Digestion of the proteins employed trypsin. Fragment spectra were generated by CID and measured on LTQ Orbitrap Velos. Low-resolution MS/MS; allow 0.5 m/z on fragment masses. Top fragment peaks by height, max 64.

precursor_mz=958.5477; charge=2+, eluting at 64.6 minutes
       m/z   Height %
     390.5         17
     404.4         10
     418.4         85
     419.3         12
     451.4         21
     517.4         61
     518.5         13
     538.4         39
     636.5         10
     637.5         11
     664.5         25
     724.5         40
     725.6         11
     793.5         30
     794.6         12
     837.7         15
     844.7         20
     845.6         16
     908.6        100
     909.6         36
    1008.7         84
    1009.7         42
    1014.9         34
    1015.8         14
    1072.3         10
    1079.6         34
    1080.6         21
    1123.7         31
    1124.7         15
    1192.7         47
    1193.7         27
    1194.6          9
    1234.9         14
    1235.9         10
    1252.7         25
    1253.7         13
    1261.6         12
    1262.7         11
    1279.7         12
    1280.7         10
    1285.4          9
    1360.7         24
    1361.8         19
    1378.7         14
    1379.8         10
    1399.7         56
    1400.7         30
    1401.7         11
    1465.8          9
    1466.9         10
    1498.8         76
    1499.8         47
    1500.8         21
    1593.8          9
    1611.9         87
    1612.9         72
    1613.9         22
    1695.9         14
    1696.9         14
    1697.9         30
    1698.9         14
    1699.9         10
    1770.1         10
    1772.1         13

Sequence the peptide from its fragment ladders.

The 2+ precursor at m/z 958.5477 corresponds to a neutral mass of 1915.081 Da.

In the y series, reading runs from the C-terminus and begins at water plus a proton (19.018):
y1 451.4: +432.4 = K(+304.21)
y2 538.4: +87.0 = S
y3 637.5: +99.1 = V
y4 724.5: +87.0 = S
y5 837.7: +113.2 = L/I
y7 1008.7: +171.0 = possibly G + N (order not shown)
y8 1123.7: +115.0 = D
y9 1252.7: +129.0 = E
y10 1399.7: +147.0 = F
y11 1498.8: +99.1 = V
Delta mass, final y ion to intact peptide (MH+): 417.3 = L/I with the terminal +304.21

The b series is read from the N-terminus and starts from a proton (1.007):
b1 418.4: +417.4 = L/I with the terminal +304.21
b2 517.4: +99.0 = V
b3 664.5: +147.1 = F
b4 793.5: +129.0 = E
b5 908.6: +115.1 = D
b7 1079.6: +171.0 = possibly G + N (order not shown)
b8 1192.7: +113.1 = L/I
b9 1279.7: +87.0 = S
b10 1378.7: +99.0 = V
b11 1465.8: +87.1 = S
How far from the last b ion to MH+ minus water? 432.3 = K(+304.21)

Partial sequence: [+304.2054]-LVFED{171.0}LSVSK[+304.2054]. Mass does not tell L from I, so L stands for either.

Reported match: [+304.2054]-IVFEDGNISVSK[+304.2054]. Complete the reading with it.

Gap 171.0 -> GN (171.064)
The peptide's calculated mass is 1915.088 Da.

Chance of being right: 99%
Peak annotations: {"a1": 390.5, "b1": 418.4, "b1 M+1": 419.3, "y1": 451.4, "b2": 517.4, "b2 M+1": 518.5, "y2": 538.4, "a3": 636.5, "y3": 637.5, "b3": 664.5, "y4": 724.5, "y4 M+1": 725.6, "b4": 793.5, "b4 M+1": 794.6, "y5": 837.7, "b5": 908.6, "b5 M+1": 909.6, "y7": 1008.7, "y7 M+1": 1009.7, "b7": 1079.6, "b7 M+1": 1080.6, "y8": 1123.7, "y8 M+1": 1124.7, "b8": 1192.7, "b8 M+1": 1193.7, "y9": 1252.7, "y9 M+1": 1253.7, "b9-18": 1261.6, "b9": 1279.7, "b9 M+1": 1280.7, "b10-18": 1360.7, "b10": 1378.7, "b10 M+1": 1379.8, "y10": 1399.7, "y10 M+1": 1400.7, "b11": 1465.8, "b11 M+1": 1466.9, "y11": 1498.8, "y11 M+1": 1499.8}